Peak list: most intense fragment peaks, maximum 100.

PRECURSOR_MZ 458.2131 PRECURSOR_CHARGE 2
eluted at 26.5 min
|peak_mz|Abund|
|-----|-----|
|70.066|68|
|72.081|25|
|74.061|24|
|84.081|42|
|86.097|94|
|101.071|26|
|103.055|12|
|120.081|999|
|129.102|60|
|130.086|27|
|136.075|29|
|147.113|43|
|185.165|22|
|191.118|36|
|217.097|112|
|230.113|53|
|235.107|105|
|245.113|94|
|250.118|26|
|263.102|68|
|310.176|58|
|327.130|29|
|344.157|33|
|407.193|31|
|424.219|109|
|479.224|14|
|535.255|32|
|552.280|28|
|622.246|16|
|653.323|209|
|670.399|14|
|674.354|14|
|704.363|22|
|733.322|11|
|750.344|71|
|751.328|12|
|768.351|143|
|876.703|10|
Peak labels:
74.061 immonium T
84.081 immonium K-NH3
101.071 immonium Q
120.081 immonium F
129.102 y1-H2O
130.086 y1-NH3
136.075 immonium Y
147.113 y1
230.113 int(TQ)
235.107 a2
263.102 b2
310.176 y2
344.157 int(TQN)
407.193 y3-NH3
424.219 y3
535.255 y4-NH3
552.280 y4
653.323 y5
750.344 y6-H2O
751.328 y6-NH3
768.351 y6
Call: FDTQNYK (confidence 0.99)
Elemental formula: C41H58N10O14
Calculated mass: 914.4134 Da
Precursor error: -1.9 ppm
Explained intensity: 78%
Bond coverage: 6 of 6
Neutral mass: 914.412 Da
Order taken from the database: none

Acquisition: Taxonomy: Schistosoma mansoni. Sample conditions: material: esophageal fragment of adult worm; time: adult, 45 days after mouse infection. The peptides come from proteins digested with trypsin. The data come from Q Exactive HF.